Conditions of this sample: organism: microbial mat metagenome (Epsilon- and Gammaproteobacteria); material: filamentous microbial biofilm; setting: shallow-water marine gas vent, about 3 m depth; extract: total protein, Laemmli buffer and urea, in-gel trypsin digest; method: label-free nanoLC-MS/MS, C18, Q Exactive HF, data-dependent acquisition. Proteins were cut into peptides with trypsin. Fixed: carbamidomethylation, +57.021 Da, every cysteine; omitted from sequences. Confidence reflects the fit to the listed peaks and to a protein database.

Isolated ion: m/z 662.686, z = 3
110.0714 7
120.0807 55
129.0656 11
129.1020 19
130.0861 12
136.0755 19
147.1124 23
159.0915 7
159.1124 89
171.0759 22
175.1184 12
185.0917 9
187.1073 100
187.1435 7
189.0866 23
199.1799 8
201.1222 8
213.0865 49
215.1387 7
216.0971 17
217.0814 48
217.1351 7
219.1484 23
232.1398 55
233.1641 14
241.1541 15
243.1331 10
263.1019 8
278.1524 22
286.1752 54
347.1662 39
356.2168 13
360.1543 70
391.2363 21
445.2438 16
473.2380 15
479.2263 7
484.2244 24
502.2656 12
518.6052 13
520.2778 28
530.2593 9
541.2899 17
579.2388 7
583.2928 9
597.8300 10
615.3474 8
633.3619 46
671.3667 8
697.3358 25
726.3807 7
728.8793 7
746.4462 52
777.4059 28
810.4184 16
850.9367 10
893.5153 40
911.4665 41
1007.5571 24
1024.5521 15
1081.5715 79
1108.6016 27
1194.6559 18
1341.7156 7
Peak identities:
- 175.1184: y1 +R
- 232.1398: y2 +G
- 347.1662: y3 +N[+0.9840]
- 484.2244: y4 +H
- 583.2928: y5 +V
- 697.3358: y6 +N
- 810.4184: y7 +I
- 911.4665: y8 +T
- 1024.5521: y9 +L
- 1081.5715: y10 +G
- 541.2899: y10^2
- 1194.6559: y11 +I
- 597.8300: y11^2
- 1341.7156: y12 +F
- 671.3667: y12^2
- 728.8793: y13^2 +D
- 777.4059: y14^2 +P
- 850.9367: y15^2 +F
- 187.1073: b2 +SV
- 286.1752: b3 +V
- 159.1124: a2
- 185.0917: internal-PD-CO
- 187.1435: internal-LT-CO
- 213.0865: internal-PD
- 215.1387: internal-LT
- 263.1019: internal-DF
- 360.1543: internal-FPD
- 473.2380: internal-PDFI
- 530.2593: internal-PDFIG
- 110.0714: imm. H
- 120.0807: imm. F
Suggested sequence: SVVFPDFIGLTINVHN[+0.9840]GR (very high)
Modifications: deamidation on N16 | Monoisotopic mass: 1985.0371 Da | Backbone bonds with an ion: 16 of 17